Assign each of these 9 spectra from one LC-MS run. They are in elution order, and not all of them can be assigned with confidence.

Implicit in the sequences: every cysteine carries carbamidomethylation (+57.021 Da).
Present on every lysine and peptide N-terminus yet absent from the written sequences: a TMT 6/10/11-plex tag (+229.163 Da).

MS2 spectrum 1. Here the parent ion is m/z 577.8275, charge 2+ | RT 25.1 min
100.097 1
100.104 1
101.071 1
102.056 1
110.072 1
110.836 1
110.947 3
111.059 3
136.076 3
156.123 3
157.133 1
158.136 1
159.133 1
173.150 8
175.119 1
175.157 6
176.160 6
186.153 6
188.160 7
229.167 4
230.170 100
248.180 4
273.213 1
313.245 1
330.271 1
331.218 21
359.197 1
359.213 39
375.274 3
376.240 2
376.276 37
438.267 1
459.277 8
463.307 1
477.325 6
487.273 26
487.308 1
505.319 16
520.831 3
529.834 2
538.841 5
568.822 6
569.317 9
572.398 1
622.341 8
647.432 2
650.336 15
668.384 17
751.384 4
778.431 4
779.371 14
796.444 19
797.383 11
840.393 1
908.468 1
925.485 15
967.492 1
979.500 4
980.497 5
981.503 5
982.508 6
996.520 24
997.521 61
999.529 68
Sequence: no confident match
Neutral mass: 1153.640 Da

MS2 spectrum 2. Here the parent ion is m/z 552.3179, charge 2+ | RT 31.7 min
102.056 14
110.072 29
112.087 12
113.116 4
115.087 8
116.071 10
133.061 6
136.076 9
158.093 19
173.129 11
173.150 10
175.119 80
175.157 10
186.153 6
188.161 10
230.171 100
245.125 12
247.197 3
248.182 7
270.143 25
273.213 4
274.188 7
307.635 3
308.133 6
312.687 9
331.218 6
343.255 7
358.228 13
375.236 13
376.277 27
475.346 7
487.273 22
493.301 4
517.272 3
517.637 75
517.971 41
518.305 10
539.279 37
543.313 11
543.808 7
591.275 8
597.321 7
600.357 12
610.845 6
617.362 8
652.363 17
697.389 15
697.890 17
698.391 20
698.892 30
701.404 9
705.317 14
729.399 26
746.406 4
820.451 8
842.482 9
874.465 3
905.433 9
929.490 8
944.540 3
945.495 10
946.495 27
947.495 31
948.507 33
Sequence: QEIEISR
Match probability: 80%
Neutral mass: 1102.621 Da
Fragment annotation:
y1	175.12
y3	375.24
y5	617.36
y6	746.41
b1	358.23
b2	487.27
b3	600.36
b4	729.40
b5	842.48
y1-NH3	158.09
y2-NH3	245.13
a4	701.40
p-H2O++	543.31
p-NH3++	543.81
immonium E	102.06
immonium R-NH3	112.09
whole tag	230.17

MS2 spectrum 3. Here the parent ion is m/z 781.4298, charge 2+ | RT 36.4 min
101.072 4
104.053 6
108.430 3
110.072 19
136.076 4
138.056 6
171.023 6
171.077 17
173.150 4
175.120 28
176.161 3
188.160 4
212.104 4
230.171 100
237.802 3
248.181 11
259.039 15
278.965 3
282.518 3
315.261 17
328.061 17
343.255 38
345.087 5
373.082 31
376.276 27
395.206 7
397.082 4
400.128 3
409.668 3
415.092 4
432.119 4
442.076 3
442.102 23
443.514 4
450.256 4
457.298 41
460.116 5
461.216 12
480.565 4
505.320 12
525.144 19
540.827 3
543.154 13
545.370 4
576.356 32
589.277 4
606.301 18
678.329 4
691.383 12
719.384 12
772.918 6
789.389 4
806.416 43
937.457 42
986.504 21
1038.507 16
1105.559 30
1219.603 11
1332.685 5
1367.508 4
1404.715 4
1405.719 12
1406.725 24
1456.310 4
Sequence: LNPSTEDAEK
Match probability: 85%
Calculated monoisotopic mass: 1560.8401 Da | Explained intensity: 40% | Bond coverage: 6 of 9 | Protein match: DNA helicase (ATRX, A0A669E0I0) | Species: Oreochromis niloticus | Neutral mass: 1560.845 Da | Order not shown by the fragments: P3-E6
Fragment annotation:
y1	376.28
y2	505.32
y3	576.36
y4	691.38
y8	1105.56
y9	1219.60
b1	343.26
b2	457.30
b7	986.50
a1	315.26
p-NH3++	772.92
whole tag	230.17

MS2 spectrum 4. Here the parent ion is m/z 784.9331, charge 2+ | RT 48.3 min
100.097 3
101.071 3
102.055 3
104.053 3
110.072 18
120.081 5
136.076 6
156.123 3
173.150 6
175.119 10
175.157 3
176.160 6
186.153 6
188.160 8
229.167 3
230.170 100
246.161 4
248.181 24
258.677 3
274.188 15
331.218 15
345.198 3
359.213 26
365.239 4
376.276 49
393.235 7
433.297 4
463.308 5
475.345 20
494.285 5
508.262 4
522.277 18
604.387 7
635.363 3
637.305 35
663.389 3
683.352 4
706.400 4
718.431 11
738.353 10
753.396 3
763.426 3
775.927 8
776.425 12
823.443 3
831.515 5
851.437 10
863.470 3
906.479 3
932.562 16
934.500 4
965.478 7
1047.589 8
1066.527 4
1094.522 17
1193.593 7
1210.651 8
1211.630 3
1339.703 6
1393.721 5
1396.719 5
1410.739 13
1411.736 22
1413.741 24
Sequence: EYDTLNEVK
Match probability: 98%
Calculated monoisotopic mass: 1567.8499 Da | Explained intensity: 61% | Bond coverage: 8 of 8 | Protein match: sphinganine-1-phosphate aldolase (SGPL1, A0A669DGY1) | Species: Oreochromis niloticus | Neutral mass: 1567.852 Da | Order not shown by the fragments: none
Fragment annotation:
y1	376.28
y2	475.35
y3	604.39
y4	718.43
y5	831.52
y6	932.56
y7	1047.59
y8	1210.65
b1	359.21
b2	522.28
b3	637.31
b4	738.35
b5	851.44
b6	965.48
b7	1094.52
b8	1193.59
a1	331.22
a2	494.29
a5	823.44
a7	1066.53
p-H2O++	775.93
p-NH3++	776.43
immonium E	102.06
immonium Y	136.08
whole tag	230.17

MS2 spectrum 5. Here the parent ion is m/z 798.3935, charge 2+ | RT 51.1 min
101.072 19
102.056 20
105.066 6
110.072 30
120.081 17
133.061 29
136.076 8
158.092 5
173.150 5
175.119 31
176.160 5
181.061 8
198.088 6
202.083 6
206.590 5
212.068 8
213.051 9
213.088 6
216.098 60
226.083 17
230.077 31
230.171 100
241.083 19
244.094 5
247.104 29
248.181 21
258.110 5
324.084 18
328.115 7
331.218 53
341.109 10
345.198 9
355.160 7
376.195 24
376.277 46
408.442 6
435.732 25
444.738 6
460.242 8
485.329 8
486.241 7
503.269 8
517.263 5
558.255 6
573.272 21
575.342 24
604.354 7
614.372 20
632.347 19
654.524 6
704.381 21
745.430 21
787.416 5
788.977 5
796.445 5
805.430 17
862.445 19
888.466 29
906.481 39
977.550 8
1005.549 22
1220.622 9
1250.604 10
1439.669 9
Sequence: TPFETTVSQENN
Match probability: 98%
Calculated monoisotopic mass: 1594.7678 Da | Explained intensity: 43% | Bond coverage: 8 of 11 | Protein match: Cysteine dioxygenase (CDO1, I3KAR4) | Species: Oreochromis niloticus | Neutral mass: 1594.772 Da | Order not shown by the fragments: P2-F3, S8-E10
Fragment annotation:
y1	133.06
y2	247.10
b1	331.22
b3	575.34
b4	704.38
b5	805.43
b6	906.48
b7	1005.55
y2-NH3	230.08
b5-H2O	787.42
b6-H2O	888.47
a7	977.55
immonium Q	101.07
immonium E	102.06
immonium F	120.08
whole tag	230.17

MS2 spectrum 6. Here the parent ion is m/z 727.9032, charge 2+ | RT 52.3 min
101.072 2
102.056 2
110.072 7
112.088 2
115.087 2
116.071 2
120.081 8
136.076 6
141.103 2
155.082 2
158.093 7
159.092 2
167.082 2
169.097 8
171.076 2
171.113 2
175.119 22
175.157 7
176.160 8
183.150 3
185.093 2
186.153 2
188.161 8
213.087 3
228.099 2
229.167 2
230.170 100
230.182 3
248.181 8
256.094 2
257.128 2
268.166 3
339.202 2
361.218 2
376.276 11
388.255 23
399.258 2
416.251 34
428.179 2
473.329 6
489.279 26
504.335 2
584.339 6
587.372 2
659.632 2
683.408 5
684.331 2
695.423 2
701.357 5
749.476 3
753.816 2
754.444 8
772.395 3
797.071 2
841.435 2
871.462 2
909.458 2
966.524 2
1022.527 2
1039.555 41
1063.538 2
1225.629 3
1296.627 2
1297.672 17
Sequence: no peptide assigned
Neutral mass: 1453.792 Da

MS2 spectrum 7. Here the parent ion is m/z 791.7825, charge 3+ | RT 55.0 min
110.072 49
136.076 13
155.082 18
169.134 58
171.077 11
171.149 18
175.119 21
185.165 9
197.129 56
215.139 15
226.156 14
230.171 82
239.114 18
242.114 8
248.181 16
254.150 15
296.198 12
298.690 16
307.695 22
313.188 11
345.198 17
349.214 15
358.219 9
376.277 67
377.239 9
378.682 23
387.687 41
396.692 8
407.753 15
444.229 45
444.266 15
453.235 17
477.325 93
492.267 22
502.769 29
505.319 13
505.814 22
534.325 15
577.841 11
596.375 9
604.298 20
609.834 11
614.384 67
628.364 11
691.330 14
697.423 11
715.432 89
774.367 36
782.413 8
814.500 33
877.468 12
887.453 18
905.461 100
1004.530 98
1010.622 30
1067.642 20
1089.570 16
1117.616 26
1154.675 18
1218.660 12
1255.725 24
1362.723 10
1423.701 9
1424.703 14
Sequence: no confident match
Neutral mass: 2372.326 Da

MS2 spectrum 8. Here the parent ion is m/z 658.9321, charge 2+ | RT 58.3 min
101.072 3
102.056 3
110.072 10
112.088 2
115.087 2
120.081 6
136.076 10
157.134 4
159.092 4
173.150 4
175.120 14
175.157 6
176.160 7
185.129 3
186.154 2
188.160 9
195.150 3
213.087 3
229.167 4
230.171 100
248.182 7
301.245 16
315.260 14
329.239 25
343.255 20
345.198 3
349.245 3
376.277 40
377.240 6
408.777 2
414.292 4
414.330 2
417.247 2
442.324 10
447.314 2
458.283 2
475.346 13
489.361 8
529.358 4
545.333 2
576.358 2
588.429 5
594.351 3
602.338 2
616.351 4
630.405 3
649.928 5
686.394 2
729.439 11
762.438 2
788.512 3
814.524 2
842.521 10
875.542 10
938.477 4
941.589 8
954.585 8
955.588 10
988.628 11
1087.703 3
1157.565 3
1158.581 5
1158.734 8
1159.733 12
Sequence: VLSEALVK
Match probability: 75%
Neutral mass: 1315.850 Da
Fragment annotation:
y1	376.28
y2	475.35
y3	588.43
y5	788.51
y6	875.54
y7	988.63
b1	329.24
b2	442.32
b3	529.36
b5	729.44
b6	842.52
b7	941.59
a1	301.25
a2	414.33
a6	814.52
p-H2O++	649.93
immonium E	102.06
whole tag	230.17

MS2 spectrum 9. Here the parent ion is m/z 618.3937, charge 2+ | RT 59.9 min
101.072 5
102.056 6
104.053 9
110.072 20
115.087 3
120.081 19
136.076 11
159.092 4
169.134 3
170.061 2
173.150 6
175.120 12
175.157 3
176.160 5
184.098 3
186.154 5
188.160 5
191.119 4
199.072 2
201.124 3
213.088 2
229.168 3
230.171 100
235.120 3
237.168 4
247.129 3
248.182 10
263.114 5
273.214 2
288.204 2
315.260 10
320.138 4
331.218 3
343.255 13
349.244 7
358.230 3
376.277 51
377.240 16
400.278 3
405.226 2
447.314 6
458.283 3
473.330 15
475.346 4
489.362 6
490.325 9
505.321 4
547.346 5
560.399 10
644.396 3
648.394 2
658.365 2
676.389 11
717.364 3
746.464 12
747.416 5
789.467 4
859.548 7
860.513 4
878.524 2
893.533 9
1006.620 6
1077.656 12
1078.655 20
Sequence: FIGELAK
Match probability: 80%
Neutral mass: 1234.773 Da
Fragment annotation:
y1	376.28
y2	447.31
y3	560.40
y5	746.46
y6	859.55
b1	377.24
b2	490.33
b3	547.35
b4	676.39
b5	789.47
b6	860.51
a1	349.24
a4	648.39
immonium E	102.06
immonium F	120.08
whole tag	230.17

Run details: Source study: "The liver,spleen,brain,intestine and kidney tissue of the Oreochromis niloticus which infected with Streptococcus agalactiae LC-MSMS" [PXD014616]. Taxon: Oreochromis niloticus niloticus. Sample details: fraction: 5. Protein digestion was performed with trypsin. Recorded with HCD fragmentation (instrument: Q Exactive).